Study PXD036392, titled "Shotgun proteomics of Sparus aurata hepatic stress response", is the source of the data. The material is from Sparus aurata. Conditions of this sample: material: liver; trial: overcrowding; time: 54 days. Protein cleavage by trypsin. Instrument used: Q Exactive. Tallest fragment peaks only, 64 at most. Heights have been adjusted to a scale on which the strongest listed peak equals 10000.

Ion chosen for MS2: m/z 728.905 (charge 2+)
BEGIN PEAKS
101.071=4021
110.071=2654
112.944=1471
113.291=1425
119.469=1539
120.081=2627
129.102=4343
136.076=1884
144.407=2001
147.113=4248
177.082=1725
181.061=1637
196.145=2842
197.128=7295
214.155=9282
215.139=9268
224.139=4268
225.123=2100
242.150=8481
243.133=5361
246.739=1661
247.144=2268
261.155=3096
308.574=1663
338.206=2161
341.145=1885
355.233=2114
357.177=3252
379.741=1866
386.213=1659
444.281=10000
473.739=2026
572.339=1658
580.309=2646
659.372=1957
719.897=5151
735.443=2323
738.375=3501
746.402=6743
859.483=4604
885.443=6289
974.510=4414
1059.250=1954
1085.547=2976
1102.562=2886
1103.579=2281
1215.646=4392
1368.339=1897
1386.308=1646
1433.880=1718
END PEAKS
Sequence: QLIQDISSQPSLK (99%)
Mods: none
Molecular formula: C63H109N17O22
Intensity explained: 54%
Bonds covered: 9 of 12
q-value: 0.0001
From protein: Indoleamine 2,3-dioxygenase 1 (ido1, A0A671VJC2)
Location: 301-313
Protein's organism: Sparus aurata
Order not fixed by the main ion series: Q1-L2, P10-L12
Peak labels:
BEGIN PEAKS
101.071=4021 "a1"
110.071=2654 "?"
112.944=1471 "?"
113.291=1425 "?"
119.469=1539 "?"
120.081=2627 "?"
129.102=4343 "y1-H2O"
136.076=1884 "?"
144.407=2001 "?"
147.113=4248 "y1"
177.082=1725 "?"
181.061=1637 "?"
196.145=2842 "?"
197.128=7295 "?"
214.155=9282 "a2"
215.139=9268 "?"
224.139=4268 "b2-H2O"
225.123=2100 "b2-NH3"
242.150=8481 "b2"
243.133=5361 "?"
246.739=1661 "?"
247.144=2268 "?"
261.155=3096 "?"
308.574=1663 "?"
338.206=2161 "b3-NH3"
341.145=1885 "?"
355.233=2114 "b3"
357.177=3252 "int IQD"
379.741=1866 "?"
386.213=1659 "?"
444.281=10000 "y4"
473.739=2026 "?"
572.339=1658 "y5"
580.309=2646 "b5-H2O"
659.372=1957 "y6"
719.897=5151 "precursor-H2O++"
735.443=2323 "?"
738.375=3501 "?"
746.402=6743 "y7"
859.483=4604 "y8"
885.443=6289 "?"
974.510=4414 "y9"
1059.250=1954 "?"
1085.547=2976 "y10-NH3"
1102.562=2886 "y10"
1103.579=2281 "?"
1215.646=4392 "y11"
1368.339=1897 "?"
1386.308=1646 "?"
1433.880=1718 "?"
END PEAKS